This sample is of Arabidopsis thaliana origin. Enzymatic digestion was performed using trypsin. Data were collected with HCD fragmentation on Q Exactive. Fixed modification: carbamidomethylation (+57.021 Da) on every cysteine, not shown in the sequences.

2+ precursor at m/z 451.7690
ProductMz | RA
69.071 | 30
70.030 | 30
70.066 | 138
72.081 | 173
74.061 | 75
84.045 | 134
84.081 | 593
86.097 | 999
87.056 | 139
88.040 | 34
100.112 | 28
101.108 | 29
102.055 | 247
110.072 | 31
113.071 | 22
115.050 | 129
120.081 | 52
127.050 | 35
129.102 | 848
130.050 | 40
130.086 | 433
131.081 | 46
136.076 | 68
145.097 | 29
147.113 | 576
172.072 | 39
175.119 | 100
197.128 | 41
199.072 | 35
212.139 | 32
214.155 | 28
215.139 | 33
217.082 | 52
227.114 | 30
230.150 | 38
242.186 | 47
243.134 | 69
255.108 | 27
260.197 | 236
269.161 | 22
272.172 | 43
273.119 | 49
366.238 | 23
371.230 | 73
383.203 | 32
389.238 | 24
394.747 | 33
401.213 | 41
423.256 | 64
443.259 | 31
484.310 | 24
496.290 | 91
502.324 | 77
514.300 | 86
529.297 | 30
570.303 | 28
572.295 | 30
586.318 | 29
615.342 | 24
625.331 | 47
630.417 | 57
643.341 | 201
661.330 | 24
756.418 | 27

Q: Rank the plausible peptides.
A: GGGTKLEIK - confident, 99%

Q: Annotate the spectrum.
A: 74.061 = immonium T; 84.045 = immonium E-H2O; 84.081 = immonium K-NH3; 86.097 = immonium L/I; 87.056 = a2; 101.108 = immonium K; 102.055 = immonium E; 115.050 = b2; 129.102 = y1-H2O; 130.086 = y1-NH3; 147.113 = y1; 172.072 = b3; 212.139 = internal TK-H2O; 215.139 = internal LE-CO; 230.150 = internal TK; 242.186 = y2-H2O; 243.134 = internal LE; 255.108 = b4-H2O; 260.197 = y2; 273.119 = b4; 366.238 = y6++; 371.230 = y3-H2O; 383.203 = b5-H2O; 389.238 = y3; 394.747 = y7++; 401.213 = b5; 423.256 = y8++; 443.259 = precursor-NH3++; 484.310 = y4-H2O; 496.290 = b6-H2O; 502.324 = y4; 514.300 = b6; 615.342 = a7; 625.331 = b7-H2O; 630.417 = y5; 643.341 = b7; 756.418 = b8